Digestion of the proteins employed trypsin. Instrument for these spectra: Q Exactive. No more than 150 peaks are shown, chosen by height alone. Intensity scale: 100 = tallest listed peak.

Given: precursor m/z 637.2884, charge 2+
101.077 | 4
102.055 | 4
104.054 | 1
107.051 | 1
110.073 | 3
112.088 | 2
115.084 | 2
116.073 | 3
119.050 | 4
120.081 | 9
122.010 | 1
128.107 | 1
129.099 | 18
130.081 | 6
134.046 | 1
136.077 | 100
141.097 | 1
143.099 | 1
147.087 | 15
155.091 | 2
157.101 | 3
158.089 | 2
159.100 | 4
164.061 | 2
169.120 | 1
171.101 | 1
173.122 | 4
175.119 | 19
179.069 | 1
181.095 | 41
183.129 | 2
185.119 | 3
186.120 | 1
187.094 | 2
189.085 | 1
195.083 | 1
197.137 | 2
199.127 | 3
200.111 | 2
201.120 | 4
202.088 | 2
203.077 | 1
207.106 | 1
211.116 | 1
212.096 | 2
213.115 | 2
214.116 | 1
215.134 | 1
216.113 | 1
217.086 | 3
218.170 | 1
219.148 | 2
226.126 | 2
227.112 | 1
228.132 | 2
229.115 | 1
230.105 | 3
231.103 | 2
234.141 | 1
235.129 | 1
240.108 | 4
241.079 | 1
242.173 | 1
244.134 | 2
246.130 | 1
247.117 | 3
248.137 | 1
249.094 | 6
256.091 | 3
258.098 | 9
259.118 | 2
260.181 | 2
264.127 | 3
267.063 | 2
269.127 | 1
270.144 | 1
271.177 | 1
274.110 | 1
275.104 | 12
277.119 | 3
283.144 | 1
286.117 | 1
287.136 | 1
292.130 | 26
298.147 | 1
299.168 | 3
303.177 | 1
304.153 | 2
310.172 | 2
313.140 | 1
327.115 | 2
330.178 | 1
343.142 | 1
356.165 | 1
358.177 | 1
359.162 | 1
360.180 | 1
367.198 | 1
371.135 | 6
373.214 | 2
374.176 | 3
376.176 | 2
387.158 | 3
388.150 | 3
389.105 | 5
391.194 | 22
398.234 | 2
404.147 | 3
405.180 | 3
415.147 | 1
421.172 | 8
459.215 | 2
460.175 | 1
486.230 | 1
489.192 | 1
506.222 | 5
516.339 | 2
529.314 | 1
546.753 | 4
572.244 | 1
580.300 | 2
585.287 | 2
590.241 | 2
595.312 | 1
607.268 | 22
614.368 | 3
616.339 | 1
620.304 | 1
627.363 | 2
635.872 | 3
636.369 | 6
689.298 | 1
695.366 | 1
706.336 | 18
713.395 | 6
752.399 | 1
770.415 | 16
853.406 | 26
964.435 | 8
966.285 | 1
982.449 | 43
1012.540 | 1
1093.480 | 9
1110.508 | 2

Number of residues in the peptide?
Residue count: 10.

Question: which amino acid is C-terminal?
Arginine, R.

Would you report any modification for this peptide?
No reportable modification.

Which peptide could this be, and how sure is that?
{"YQEFVTDSER": "99%"}

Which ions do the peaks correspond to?
102.055 (Imm-E), 112.088 (Imm-R-NH3), 120.081 (Imm-F), 136.077 (Imm-Y), 175.119 (y1), 275.104 (b2-NH3), 277.119 (int(EF)), 287.136 (y2-NH3), 292.130 (b2), 391.194 (y3), 404.147 (b3-NH3), 405.180 (int(QEF)), 421.172 (b3), 489.192 (y4-NH3), 506.222 (y4), 546.753 (y9-H2O²⁺), 590.241 (y5-NH3), 607.268 (y5), 706.336 (y6), 853.406 (y7), 964.435 (y8-H2O), 982.449 (y8), 1093.480 (y9-NH3), 1110.508 (y9)

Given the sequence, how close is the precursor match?
Compared with the calculated m/z (637.2884), the error amounts to 0.0 ppm.

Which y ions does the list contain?
y1, y3, y4, y5, y6, y7, y8 and y9.